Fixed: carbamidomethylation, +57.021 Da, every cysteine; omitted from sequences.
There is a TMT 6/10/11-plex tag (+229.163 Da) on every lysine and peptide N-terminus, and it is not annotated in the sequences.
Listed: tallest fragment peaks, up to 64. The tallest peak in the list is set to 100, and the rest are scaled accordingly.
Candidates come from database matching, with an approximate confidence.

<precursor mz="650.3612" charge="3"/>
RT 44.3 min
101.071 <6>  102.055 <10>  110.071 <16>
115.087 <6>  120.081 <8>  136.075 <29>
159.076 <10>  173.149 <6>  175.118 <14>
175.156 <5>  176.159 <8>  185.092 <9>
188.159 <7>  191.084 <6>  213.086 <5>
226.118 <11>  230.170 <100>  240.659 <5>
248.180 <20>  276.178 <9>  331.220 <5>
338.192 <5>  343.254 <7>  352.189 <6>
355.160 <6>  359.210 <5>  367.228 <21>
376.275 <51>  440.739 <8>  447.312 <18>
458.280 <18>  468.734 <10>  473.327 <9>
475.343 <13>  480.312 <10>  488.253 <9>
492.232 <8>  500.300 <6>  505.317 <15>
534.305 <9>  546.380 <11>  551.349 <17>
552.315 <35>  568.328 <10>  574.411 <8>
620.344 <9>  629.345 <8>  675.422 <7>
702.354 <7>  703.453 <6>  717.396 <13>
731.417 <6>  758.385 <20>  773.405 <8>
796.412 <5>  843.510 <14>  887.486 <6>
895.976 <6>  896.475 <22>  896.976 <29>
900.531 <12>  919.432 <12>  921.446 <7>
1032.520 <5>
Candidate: EEYERLPQEVAK, probability 0.99
Mods: only the fixed ones; Chemical formula: C81[13C]8H143N19[15N]2O27; Calculated mass: 1948.0671 Da; Mass error: -2.8 ppm; Share of listed intensity explained: 38%; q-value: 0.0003; Protein: Deoxynucleoside triphosphate triphosphohydrolase SAMHD1 (Samhd1, Q60710); Species: Mus musculus; Observed mass: 1948.062 Da
Peak annotations: 376.275 = y1+, 447.312 = y2+, 546.380 = y3+, 675.422 = y4+, 900.531 = y6+, 731.417 = y10++, 359.210 = b1+, 488.253 = b2+, 468.734 = b5++, 702.354 = b9++, 919.432 = b5-NH3+, 1032.520 = b6-NH3+, 331.220 = a1+, 355.160 = internal PQE, 101.071 = immonium Q, 102.055 = immonium E, 136.075 = immonium Y, 230.170 = tag ion

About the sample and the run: The sample under study is from Mus musculus. Experimental condition: material: CD4+ T cell blasts; extract: streptavidin affinity purification; mixed: p110δ-AviTag vs control pull-down, unstimulated vs TCR-stimulated. The digest was prepared with trypsin. Data were collected with HCD fragmentation on Q Exactive Plus.